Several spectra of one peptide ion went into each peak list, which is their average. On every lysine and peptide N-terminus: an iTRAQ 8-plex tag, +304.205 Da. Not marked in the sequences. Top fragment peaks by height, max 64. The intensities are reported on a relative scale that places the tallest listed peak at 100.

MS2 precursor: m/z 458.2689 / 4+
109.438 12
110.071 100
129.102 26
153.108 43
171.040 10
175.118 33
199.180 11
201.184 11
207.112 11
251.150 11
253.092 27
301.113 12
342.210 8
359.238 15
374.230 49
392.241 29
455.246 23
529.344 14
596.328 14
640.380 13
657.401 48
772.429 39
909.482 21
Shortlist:
- SFGVLIHDQGIALR: very high
Mods: only the fixed ones; Theoretical neutral mass: 1829.0466 Da; Bond coverage: 8 of 13; Protein: 2-Cys peroxiredoxin BAS1, chloroplastic (BAS1, Q96291); Species: Arabidopsis thaliana; Order not shown by the fragments: F2-G3, V4-I6, G10-I11, A12-L13
Ion assignments: 110.071 = imm(H) | 175.118 = y1 | 251.150 = int IH | 253.092 = int HD | 301.113 = int DQG | 342.210 = y3-NH3 | 359.238 = y3 | 392.241 = b1 | 455.246 = y8++ | 529.344 = y5 | 596.328 = b3 | 640.380 = y6-NH3 | 657.401 = y6 | 772.429 = y7 | 909.482 = y8

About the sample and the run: Taxon: Arabidopsis thaliana. Fragmentation was carried out by HCD.